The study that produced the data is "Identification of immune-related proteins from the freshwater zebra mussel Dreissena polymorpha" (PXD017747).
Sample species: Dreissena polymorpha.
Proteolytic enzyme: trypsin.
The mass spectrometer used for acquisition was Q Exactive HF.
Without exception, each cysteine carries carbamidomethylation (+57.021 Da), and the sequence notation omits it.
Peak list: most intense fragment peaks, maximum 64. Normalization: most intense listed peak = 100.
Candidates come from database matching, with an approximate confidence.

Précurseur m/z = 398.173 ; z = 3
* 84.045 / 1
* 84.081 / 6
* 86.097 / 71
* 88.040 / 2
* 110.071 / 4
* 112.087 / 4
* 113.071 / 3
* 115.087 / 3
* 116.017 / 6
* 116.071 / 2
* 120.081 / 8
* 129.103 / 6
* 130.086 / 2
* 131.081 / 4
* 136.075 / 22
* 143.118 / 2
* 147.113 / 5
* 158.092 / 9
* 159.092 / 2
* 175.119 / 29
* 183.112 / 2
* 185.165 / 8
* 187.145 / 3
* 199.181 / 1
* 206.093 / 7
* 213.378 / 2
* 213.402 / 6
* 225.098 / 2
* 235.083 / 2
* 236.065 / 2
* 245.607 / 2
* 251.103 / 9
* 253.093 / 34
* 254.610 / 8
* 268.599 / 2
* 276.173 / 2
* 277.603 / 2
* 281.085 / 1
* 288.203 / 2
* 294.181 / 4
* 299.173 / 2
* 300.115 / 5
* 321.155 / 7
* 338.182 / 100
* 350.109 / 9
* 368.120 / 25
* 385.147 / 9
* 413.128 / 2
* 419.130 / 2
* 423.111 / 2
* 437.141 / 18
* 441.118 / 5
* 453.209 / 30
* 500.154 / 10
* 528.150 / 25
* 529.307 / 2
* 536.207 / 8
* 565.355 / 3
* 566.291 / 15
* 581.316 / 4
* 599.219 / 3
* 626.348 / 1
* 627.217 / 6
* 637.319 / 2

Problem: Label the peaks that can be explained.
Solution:
| m/z | ion |
|---|---|
| 338.182 | y2 |
| 86.097 | imm(L/I) |
| 253.093 | b2 |
| 453.209 | y3 |
| 175.119 | y1 |
| 368.120 | b3 |
| 528.150 | b4 |
| 136.075 | imm(Y) |
| 566.291 | y4 |
| 500.154 | a4 |
| 158.092 | y1-NH3 |
| 350.109 | b3-H2O |
| 321.155 | y2-NH3 |
| 627.217 | b5 |
| 110.071 | imm(H) |
| 112.087 | imm(R-NH3) |
| 599.219 | a5 |
| 235.083 | b2-H2O |
| 225.098 | a2 |
| 88.040 | a1 |

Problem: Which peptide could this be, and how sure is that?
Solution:
#1 DHDCVLDYR: 99%

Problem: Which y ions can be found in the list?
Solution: y1, y2, y3 and y4.

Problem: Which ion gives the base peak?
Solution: Ion y2 is the peak at m/z 338.182: the last 2 residues (YR), charge 1+.

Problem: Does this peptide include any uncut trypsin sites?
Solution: No.